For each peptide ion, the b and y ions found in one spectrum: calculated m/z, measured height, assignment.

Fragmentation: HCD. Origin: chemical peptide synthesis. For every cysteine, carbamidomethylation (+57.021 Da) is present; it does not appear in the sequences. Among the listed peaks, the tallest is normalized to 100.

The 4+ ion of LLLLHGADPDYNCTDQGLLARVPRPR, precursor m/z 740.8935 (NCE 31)
* 175.119[30.49] (y1)
* 227.175[76.37] (b2)
* 340.259[50.10] (b3)
* 421.598[44.34] (y11³⁺)
* 459.941[8.12] (y12³⁺)
* 523.287[10.82] (b10²⁺)
* 546.967[28.69] (y14³⁺)
* 567.865[29.44] (y10²⁺)
* 584.981[10.30] (y15³⁺)
* 590.402[21.86] (b5)
* 604.819[8.42] (b11²⁺)
* 631.894[93.41] (y11²⁺)
* 639.336[31.18] (y16³⁺)
* 689.407[71.09] (y12²⁺)
* 710.029[89.21] (y18³⁺)
* 739.931[100.00] (y13²⁺)
* 748.371[11.13] (y19³⁺)
* 791.057[41.28] (y21³⁺)
* 819.946[69.63] (y14²⁺)
* 833.488[64.60] (b8)
* 836.744[33.89] (y22³⁺)
* 874.438[21.41] (y23³⁺)
* 876.968[63.72] (y15²⁺)
* 958.500[27.29] (y16²⁺)
* 1045.568[59.03] (b10)
* 1064.539[30.69] (y18²⁺)
* 1208.631[11.68] (b11)

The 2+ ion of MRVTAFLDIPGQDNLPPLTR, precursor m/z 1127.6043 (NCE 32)
* 175.119[13.73] (y1)
* 288.149[3.74] (b2)
* 583.356[19.29] (y5)
* 696.440[4.58] (y6)
* 810.483[40.67] (y7)
* 819.455[3.63] (b7)
* 934.482[100.00] (b8)
* 934.499[100.00] (y17²⁺)
* 1047.566[13.92] (b9)
* 1110.590[9.45] (y10)
* 1207.643[26.54] (y11)
* 1320.727[66.31] (y12)
* 1435.754[6.22] (y13)
* 1444.725[24.37] (b13)
* 1558.768[3.49] (b14)
* 1671.852[9.23] (b15)

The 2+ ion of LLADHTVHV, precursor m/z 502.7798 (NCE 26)
* 118.086[4.18] (y1)
* 227.175[44.41] (b2)
* 255.145[17.38] (y2)
* 296.664[2.56] (y5²⁺)
* 298.213[6.57] (b3)
* 354.177[4.26] (y6²⁺)
* 389.696[41.60] (y7²⁺)
* 413.239[5.79] (b4)
* 444.240[42.97] (b8²⁺)
* 446.238[40.48] (y8²⁺)
* 455.261[5.86] (y4)
* 550.298[4.64] (b5)
* 592.320[14.01] (y5)
* 707.347[16.19] (y6)
* 750.414[16.25] (b7)
* 778.384[100.00] (y7)
* 887.473[5.72] (b8)
* 891.468[10.39] (y8)

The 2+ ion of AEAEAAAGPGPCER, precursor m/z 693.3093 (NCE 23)
* 175.119[2.98] (y1)
* 201.087[18.41] (b2)
* 272.124[24.72] (b3)
* 304.162[2.26] (y2)
* 386.674[1.00] (y7²⁺)
* 401.167[17.02] (b4)
* 422.193[0.82] (y8²⁺)
* 457.711[1.30] (y9²⁺)
* 464.192[0.74] (y3)
* 472.204[21.69] (b5)
* 493.230[3.25] (y10²⁺)
* 543.241[37.82] (b6)
* 557.751[4.91] (y11²⁺)
* 561.245[7.86] (y4)
* 593.269[14.79] (y12²⁺)
* 614.278[41.63] (b7)
* 618.266[3.41] (y5)
* 657.791[0.98] (y13²⁺)
* 671.299[27.47] (b8)
* 715.319[67.43] (y6)
* 768.352[0.87] (b9)
* 772.341[100.00] (y7)
* 825.374[2.71] (b10)
* 843.378[50.63] (y8)
* 914.415[29.35] (y9)
* 922.427[0.23] (b11)
* 985.452[17.83] (y10)
* 1082.457[0.63] (b12)
* 1114.495[4.45] (y11)
* 1185.532[3.77] (y12)
* 1211.500[0.95] (b13)

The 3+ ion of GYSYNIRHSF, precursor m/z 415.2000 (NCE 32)
* 166.086[52.39] (y1)
* 221.092[8.20] (b2)
* 253.118[18.10] (y2)
* 387.206[13.60] (y6²⁺)
* 390.177[9.41] (y3)
* 468.738[12.38] (y7²⁺)
* 512.254[24.45] (y8²⁺)
* 546.278[25.88] (y4)
* 659.362[28.17] (y5)
* 773.405[100.00] (y6)

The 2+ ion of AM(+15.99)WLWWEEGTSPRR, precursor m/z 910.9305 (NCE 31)
* 175.119[78.17] (y1)
* 219.080[56.30] (b2)
* 405.159[94.58] (b3)
* 428.273[18.47] (y3)
* 515.305[15.73] (y4)
* 518.243[28.74] (b4)
* 559.273[11.50] (y9²⁺)
* 652.313[33.23] (y10²⁺)
* 673.374[68.90] (y6)
* 704.323[27.17] (b5)
* 708.855[20.57] (y11²⁺)
* 801.894[67.43] (y12²⁺)
* 802.417[100.00] (y7)
* 890.402[10.33] (b6)
* 931.459[23.66] (y8)
* 1117.538[33.72] (y9)
* 1303.618[41.21] (y10)

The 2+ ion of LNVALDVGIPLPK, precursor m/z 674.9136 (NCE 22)
* 147.113[1.03] (y1)
* 228.134[78.03] (b2)
* 244.166[41.97] (y2)
* 327.203[51.76] (b3)
* 357.250[2.15] (y3)
* 398.240[39.72] (b4)
* 454.302[78.86] (y4)
* 511.324[24.74] (b5)
* 561.350[15.17] (y11²⁺)
* 567.386[17.65] (y5)
* 618.372[4.49] (y12²⁺)
* 624.408[70.02] (y6)
* 626.351[17.02] (b6)
* 723.476[29.37] (y7)
* 725.419[19.59] (b7)
* 782.441[14.38] (b8)
* 838.503[87.70] (y8)
* 895.525[37.26] (b9)
* 951.587[79.15] (y9)
* 992.578[4.48] (b10)
* 1022.624[100.00] (y10)
* 1105.662[15.16] (b11)
* 1121.693[42.33] (y11)
* 1235.736[1.97] (y12)

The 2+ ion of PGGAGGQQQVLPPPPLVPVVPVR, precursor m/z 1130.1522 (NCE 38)
* 175.119[5.74] (y1)
* 212.103[4.44] (b3)
* 283.140[6.45] (b4)
* 340.162[4.64] (b5)
* 371.240[6.87] (y3)
* 397.183[6.39] (b6)
* 470.309[2.01] (y4)
* 525.242[14.20] (b7)
* 585.374[1.61] (y11²⁺)
* 633.900[1.70] (y12²⁺)
* 653.300[13.33] (b8)
* 666.430[23.13] (y6)
* 765.498[2.96] (y7)
* 781.359[20.00] (b9)
* 880.427[13.71] (b10)
* 975.635[3.12] (y9)
* 993.511[5.14] (b11)
* 1072.688[9.47] (y10)
* 1169.740[17.48] (y11)
* 1266.793[100.00] (y12)
* 1379.877[17.33] (y13)
* 1478.946[6.81] (y14)
* 1607.004[3.27] (y15)

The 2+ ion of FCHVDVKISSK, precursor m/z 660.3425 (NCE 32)
* 147.113[21.48] (y1)
* 234.145[22.57] (y2)
* 308.106[20.75] (b2)
* 321.177[34.77] (y3)
* 434.261[20.13] (y4)
* 438.263[4.61] (y8²⁺)
* 445.165[51.95] (b3)
* 506.793[100.00] (y9²⁺)
* 544.234[12.46] (b4)
* 562.356[17.27] (y5)
* 586.808[40.65] (y10²⁺)
* 659.261[21.17] (b5)
* 661.424[21.08] (y6)
* 758.329[19.48] (b6)
* 776.451[49.88] (y7)
* 875.520[49.78] (y8)
* 886.424[4.28] (b7)
* 999.508[10.08] (b8)
* 1012.579[47.02] (y9)
* 1086.540[4.24] (b9)